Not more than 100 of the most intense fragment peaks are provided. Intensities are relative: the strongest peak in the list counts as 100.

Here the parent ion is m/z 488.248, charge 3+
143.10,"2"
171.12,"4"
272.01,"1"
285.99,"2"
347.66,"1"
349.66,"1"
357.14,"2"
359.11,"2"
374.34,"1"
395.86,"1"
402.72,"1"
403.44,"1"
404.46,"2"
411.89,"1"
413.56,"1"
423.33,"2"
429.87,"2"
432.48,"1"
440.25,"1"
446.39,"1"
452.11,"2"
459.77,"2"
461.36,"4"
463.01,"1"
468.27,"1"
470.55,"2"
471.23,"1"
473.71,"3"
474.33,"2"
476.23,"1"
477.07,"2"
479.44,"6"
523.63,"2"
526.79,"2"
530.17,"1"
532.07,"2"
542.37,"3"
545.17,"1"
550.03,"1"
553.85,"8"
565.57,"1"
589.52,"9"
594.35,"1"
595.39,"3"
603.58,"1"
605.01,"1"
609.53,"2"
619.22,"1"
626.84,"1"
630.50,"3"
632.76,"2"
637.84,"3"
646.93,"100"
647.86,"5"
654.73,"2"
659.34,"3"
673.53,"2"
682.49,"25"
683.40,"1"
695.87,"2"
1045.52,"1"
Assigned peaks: 646.93 -> y11(2+), 682.49 -> y12(2+), 589.52 -> y10(2+), 553.85 -> y9(2+), 461.36 -> b8(2+), 171.12 -> b2, 637.84 -> y11-H2O(2+), 542.37 -> y5, 473.71 -> y8(2+), 285.99 -> b3, 673.53 -> y12-H2O(2+), 452.11 -> b8-H2O(2+)
Plausible peptides:
1. VADAC[+57.0215]TFRPAAQR: 0.99
Mods: carbamidomethylation on C5 | Calculated mass: 1461.7147 Da | Measured neutral mass: 1461.722 Da | Residues the ladder does not order: T6-R8, P9-R13

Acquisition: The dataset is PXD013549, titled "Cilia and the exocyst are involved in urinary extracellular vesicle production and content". Biological source: Canis lupus familiaris. Conditions of this sample: strain: MDCK; material: extracellular vesicles from conditioned medium; medium: MEM with 5% exosome-depleted FBS; extract: ultracentrifugation pellet, tryptic digest. The proteins underwent trypsin digestion. Instrument | LTQ Orbitrap Elite. Expect fragment mass errors of up to 0.5 m/z.